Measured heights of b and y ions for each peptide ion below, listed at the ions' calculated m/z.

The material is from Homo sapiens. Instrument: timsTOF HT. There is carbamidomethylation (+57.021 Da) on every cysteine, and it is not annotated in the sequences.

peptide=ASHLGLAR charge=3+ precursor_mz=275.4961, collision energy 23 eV
246.156 14 y2
290.166 9 b6(2+)
296.135 28 b3
333.706 21 y6(2+)
359.240 29 y3
416.262 52 y4
466.241 16 b5
529.346 100 y5
666.405 12 y6

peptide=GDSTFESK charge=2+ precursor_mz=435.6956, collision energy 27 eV
234.145 19 y2
260.088 29 b3
363.187 25 y3
510.256 94 y4
611.304 42 y5
637.246 11 b6
698.336 100 y6
813.362 17 y7

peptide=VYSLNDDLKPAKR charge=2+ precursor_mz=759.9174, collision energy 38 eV
263.139 40 b2
350.171 60 b3
471.304 92 y4
599.399 100 y5
692.325 71 b6
712.483 53 y6
827.510 84 y7
920.436 53 b8
942.537 60 y8
1056.580 75 y9

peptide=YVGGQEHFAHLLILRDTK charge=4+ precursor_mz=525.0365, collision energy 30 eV
248.160 46 y2
519.289 100 y4
554.846 71 y9(2+)
632.373 36 y5
663.898 63 y11(2+)
732.428 36 y12(2+)
745.457 37 y6
858.541 28 y7
971.625 31 y8
1108.684 30 y9
1326.789 24 y11

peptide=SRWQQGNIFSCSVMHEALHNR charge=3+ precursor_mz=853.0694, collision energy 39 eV
244.140 64 b2
289.162 21 y2
426.221 17 y3
429.204 47 b7(2+)
430.220 26 b3
438.725 51 y7(2+)
485.746 69 b8(2+)
504.246 100 y8(2+)
539.305 38 y4
553.780 59 y9(2+)
558.278 40 b4
559.281 36 b9(2+)
597.296 50 y10(2+)
602.797 77 b10(2+)
610.342 63 y5
677.311 45 y11(2+)
686.337 36 b5
720.827 37 y12(2+)
726.328 30 b12(2+)
739.385 33 y6
743.358 35 b6
775.862 24 b13(2+)
794.361 33 y13(2+)
841.382 42 b14(2+)
850.903 36 y14(2+)
857.401 25 b7
876.443 99 y7
909.912 26 b15(2+)
970.485 28 b8
974.433 26 b16(2+)
1000.465 34 y17(2+)
1007.484 46 y8
1009.952 42 b17(2+)
1066.494 26 b18(2+)
1117.554 40 b9
1135.023 42 b19(2+)
1157.534 36 y19(2+)
1192.045 29 b20(2+)
1193.584 54 y10
1204.586 24 b10
1364.616 22 b11
1440.647 31 y12
1451.648 19 b12
1550.717 18 b13
1587.715 22 y13
1681.757 24 b14

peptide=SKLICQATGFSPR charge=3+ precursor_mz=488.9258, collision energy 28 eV
301.670 100 b5(2+)
442.302 46 b4
506.272 32 y4
563.294 34 y5
602.333 40 b5
664.341 32 y6
730.392 34 b6
735.378 54 y7
801.429 28 b7

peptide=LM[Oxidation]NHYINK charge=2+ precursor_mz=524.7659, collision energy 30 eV
261.156 29 y2
374.240 71 y3
512.229 32 b4
537.303 43 y4
674.362 58 y5
675.292 61 b5
788.376 100 b6
788.405 39 y6
902.419 43 b7
935.440 52 y7

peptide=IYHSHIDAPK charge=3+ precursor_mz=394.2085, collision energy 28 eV
244.166 69 y2
277.155 9 b2
315.203 76 y3
319.656 16 b5(2+)
340.690 21 y6(2+)
376.198 6 b6(2+)
384.206 34 y7(2+)
414.214 29 b3
430.230 84 y4
433.711 37 b7(2+)
452.735 38 y8(2+)
469.230 11 b8(2+)
501.246 17 b4
517.756 11 b9(2+)
534.267 13 y9(2+)
543.314 69 y5
638.305 46 b5
680.373 100 y6
751.389 9 b6
767.405 82 y7
866.416 22 b7
904.464 6 y8
937.453 11 b8

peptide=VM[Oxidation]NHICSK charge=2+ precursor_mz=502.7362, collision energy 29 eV
234.145 83 y2
247.111 54 b2
361.154 86 b3
394.175 100 y3
498.213 94 b4
507.260 84 y4
611.297 23 b5
644.318 30 y5
758.361 61 y6
771.328 33 b6
858.360 28 b7
905.397 29 y7

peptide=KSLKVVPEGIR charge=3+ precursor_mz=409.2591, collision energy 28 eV
345.224 100 y3
474.267 38 y4
556.382 41 b5
571.320 90 y5
670.388 24 y6
769.457 45 y7

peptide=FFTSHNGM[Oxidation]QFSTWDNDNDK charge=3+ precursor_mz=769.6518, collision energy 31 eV
262.140 7 y2
295.144 12 b2
376.183 13 y3
396.192 8 b3
453.683 41 y7(2+)
469.695 14 b8(2+)
483.224 4 b4
491.210 11 y4
504.207 42 y8(2+)
533.724 72 b9(2+)
547.723 9 y9(2+)
605.253 39 y5
607.258 76 b10(2+)
620.283 21 b5
621.257 20 y10(2+)
650.774 43 b11(2+)
685.286 14 y11(2+)
701.298 19 b12(2+)
720.279 75 y6
734.326 10 b6
758.804 8 y12(2+)
787.315 6 y13(2+)
791.347 12 b7
794.338 8 b13(2+)
844.336 5 y14(2+)
851.851 3 b14(2+)
906.359 99 y7
908.873 7 b15(2+)
912.866 4 y15(2+)
938.383 9 b8
956.382 20 y16(2+)
966.386 4 b16(2+)
1006.906 84 y17(2+)
1007.406 22 y8
1023.408 8 b17(2+)
1066.441 34 b9
1080.440 27 y18(2+)
1080.921 5 b18(2+)
1094.438 100 y9
1213.510 17 b10
1241.507 16 y10
1300.542 4 b11
1369.566 4 y11
1401.589 2 b12
1573.622 5 y13
1587.669 2 b13

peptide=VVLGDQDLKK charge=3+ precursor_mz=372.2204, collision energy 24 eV
275.208 53 y2
373.706 85 y6(2+)
631.377 36 y5
746.404 25 y6
803.426 100 y7
916.510 16 y8

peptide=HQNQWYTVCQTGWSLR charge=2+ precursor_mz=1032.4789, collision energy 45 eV
266.125 41 b2
375.235 27 y3
508.226 100 b4
618.336 37 y5
694.306 80 b5
719.383 55 y6
847.442 48 y7
857.369 75 b6
1007.473 48 y8
1057.485 29 b8
1106.541 22 y9
1370.652 26 y11